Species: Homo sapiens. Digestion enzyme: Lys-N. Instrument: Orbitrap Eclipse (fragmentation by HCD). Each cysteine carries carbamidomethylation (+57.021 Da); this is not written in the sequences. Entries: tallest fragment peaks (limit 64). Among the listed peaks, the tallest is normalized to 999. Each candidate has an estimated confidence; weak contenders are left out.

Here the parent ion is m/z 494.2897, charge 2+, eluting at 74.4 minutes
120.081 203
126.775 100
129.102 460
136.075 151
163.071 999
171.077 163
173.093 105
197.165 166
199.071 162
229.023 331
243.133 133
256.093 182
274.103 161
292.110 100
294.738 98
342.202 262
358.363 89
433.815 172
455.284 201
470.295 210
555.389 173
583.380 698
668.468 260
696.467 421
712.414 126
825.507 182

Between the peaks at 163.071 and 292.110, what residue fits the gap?
Here the gap is 129.039, a match for glutamate (E) with its residue mass of 129.043.

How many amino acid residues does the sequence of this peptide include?
Its length is 9 residues.

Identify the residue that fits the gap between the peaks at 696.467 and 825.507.
The match is glutamate (E): gap 129.040, residue mass 129.043.

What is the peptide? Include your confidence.
1. KILDLIESG (99%)

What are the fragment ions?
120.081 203 unassigned
126.775 100 unassigned
129.102 460 unassigned
136.075 151 unassigned
163.071 999 y_2
171.077 163 unassigned
173.093 105 unassigned
197.165 166 unassigned
199.071 162 unassigned
229.023 331 unassigned
243.133 133 int. IE
256.093 182 unassigned
274.103 161 y_3-H2O
292.110 100 y_3
294.738 98 unassigned
342.202 262 int. ILD
358.363 89 unassigned
433.815 172 unassigned
455.284 201 int. ILDL
470.295 210 b_4
555.389 173 a_5
583.380 698 b_5
668.468 260 a_6
696.467 421 b_6
712.414 126 unassigned
825.507 182 b_7